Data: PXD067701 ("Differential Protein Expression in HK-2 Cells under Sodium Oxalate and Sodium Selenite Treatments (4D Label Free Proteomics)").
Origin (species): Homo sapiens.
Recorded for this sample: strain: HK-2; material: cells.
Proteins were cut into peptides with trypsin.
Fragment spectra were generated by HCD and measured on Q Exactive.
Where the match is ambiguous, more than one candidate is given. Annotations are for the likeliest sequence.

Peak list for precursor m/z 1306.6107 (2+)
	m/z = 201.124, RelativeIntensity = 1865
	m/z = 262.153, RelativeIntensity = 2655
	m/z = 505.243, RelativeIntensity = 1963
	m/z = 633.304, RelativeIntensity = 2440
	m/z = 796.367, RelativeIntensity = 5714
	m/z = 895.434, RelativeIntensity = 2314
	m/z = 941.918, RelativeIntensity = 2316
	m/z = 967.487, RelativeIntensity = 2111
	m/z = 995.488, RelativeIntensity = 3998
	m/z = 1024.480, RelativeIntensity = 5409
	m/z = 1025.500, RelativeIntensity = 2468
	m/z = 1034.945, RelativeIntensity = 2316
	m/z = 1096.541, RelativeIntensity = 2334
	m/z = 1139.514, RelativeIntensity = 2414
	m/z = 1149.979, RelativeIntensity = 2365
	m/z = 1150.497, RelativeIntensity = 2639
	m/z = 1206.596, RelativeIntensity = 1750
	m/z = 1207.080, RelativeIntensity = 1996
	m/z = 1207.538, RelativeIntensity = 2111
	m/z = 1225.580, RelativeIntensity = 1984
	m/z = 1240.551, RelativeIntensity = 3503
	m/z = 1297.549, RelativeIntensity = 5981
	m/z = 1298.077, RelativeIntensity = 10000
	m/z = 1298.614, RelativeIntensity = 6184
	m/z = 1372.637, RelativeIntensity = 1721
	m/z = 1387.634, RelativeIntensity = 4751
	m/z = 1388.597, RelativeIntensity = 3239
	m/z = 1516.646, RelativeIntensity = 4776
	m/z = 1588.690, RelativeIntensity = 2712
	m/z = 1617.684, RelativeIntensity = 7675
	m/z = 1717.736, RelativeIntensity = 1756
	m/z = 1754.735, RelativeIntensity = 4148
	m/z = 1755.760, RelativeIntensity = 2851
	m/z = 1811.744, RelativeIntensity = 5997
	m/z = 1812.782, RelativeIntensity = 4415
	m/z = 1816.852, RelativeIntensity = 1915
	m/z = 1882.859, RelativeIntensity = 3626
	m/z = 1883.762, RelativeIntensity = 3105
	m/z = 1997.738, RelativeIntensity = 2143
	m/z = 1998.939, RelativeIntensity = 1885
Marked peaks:
| m/z | ion |
|---|---|
| 201.124 | b2 |
| 262.153 | y2 |
| 505.243 | y4 |
| 633.304 | y5 |
| 796.367 | y6 |
| 895.434 | y7 |
| 941.918 | y16^2 |
| 967.487 | a10 |
| 995.488 | b10 |
| 1024.480 | y8 |
| 1034.945 | y18^2 |
| 1096.541 | b11 |
| 1139.514 | y9 |
| 1149.979 | y20^2 |
| 1207.538 | b12-H2O |
| 1225.580 | b12 |
| 1240.551 | y10 |
| 1298.077 | precursor-NH3^2 |
| 1372.637 | b13 |
| 1387.634 | y11 |
| 1516.646 | y12 |
| 1588.690 | b15 |
| 1617.684 | y13 |
| 1717.736 | b16 |
| 1754.735 | y14 |
| 1816.852 | b17 |
| 1882.859 | y16 |
Assignment: SLLTEADAGHTEFTDEVYQNESR - almost certain
Modified residues: none | Chemical formula: C110H166N30O44 | Calculated mass: 2611.1674 Da | Cleavages seen: 16 of 22 | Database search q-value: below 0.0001 | Protein: Myoferlin (MYOF, Q9NZM1) | Residues: 918-940 | Measured neutral mass: 2611.207 Da